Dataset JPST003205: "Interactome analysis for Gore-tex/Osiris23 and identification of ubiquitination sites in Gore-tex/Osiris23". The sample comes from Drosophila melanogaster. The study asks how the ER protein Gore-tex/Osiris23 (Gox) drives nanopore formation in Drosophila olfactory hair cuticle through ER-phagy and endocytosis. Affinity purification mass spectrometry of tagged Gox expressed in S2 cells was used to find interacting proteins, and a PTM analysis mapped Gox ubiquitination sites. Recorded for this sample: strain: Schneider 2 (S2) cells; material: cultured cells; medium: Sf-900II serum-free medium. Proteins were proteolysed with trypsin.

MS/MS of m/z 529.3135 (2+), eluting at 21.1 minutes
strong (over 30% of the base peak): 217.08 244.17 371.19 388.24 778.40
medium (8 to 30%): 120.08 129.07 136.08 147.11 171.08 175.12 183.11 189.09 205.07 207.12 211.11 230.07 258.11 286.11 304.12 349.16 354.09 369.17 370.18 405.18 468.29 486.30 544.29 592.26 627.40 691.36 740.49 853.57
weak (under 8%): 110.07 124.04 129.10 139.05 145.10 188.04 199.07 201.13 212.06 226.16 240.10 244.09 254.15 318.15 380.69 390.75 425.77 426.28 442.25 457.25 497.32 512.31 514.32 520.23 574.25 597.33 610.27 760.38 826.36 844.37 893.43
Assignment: GM[+15.9949]IILNRPK
Reliability: good, 90%
PTMs: oxidation on M2
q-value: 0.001
Source protein: 3-hydroxyisobutyryl-CoA hydrolase, mitochondrial (Hibch, Q86BP1)
Residues: 56-64
Stretches of unproven order: G1-M2, N6-R7
Assignments:
- 129.10: y1-H2O+
- 147.11: y1+
- 205.07: b2+
- 226.16: y2-H2O+
- 244.17: y2+
- 254.15: b3-CH4SO+
- 318.15: b3+
- 497.32: prec-CH4SO++
- 514.32: y4+
- 627.40: y5+
- 740.49: y6+
- 853.57: y7+